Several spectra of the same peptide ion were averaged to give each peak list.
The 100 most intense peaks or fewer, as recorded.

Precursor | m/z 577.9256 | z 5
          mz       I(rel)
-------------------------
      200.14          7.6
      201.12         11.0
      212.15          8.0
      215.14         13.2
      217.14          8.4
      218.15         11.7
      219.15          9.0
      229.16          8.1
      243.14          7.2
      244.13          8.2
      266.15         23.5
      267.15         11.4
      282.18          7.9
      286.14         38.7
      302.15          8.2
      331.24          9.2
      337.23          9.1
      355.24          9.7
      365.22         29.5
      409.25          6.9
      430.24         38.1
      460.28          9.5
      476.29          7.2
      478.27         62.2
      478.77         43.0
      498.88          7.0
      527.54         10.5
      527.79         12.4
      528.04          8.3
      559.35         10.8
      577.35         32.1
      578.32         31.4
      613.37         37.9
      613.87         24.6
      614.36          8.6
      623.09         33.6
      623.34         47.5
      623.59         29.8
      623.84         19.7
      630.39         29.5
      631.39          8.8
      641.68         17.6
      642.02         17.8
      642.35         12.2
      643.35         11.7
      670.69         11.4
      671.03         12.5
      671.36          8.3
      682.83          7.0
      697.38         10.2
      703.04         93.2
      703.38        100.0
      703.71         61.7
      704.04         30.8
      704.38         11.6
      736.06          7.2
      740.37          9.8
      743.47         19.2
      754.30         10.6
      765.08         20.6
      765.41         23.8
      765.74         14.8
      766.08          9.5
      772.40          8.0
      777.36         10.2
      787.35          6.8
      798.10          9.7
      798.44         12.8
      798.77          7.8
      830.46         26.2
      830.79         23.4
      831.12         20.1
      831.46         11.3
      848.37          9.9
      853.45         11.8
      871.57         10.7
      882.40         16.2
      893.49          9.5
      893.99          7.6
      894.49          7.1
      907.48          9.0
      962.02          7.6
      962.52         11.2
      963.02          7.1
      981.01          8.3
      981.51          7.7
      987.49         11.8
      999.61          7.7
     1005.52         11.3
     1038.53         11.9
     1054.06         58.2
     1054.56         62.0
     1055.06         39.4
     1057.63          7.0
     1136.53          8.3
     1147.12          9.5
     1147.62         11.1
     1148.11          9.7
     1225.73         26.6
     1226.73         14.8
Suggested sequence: ALPLPVSVPSHCALM(ox)KPAADKLAVELAK (prob. 0.85)
Mods: oxidation on M15
Molecular formula: C130H221N33O36S2
Explained intensity: 14%
Backbone bonds with an ion: 10 of 27
Protein match: Malonyl CoA-acyl carrier protein transacylase (fabD, P0AAI9)
Residues: 191-218
Species: Escherichia coli
Order not fixed by the main ion series: A1-P3, L4-K16, P17-A18, A19-D20, A27-K28
Assigned peaks: 200.14 y2-H2O | 201.12 y2-NH3 | 218.15 y2 | 282.18 b3 | 331.24 y3 | 409.25 y12^3+ | 460.28 y4 | 559.35 y5 | 613.37 y12^2+ | 613.87 y12^2+ M+1 | 614.36 y12^2+ M+2 | 630.39 y6 | 631.39 y6 M+1 | 743.47 y7 | 871.57 y8 | 1057.63 y10 | 1225.73 y12 | 1226.73 y12 M+1

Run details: The sample analysed here came from Escherichia coli. MS/MS fragmentation: HCD.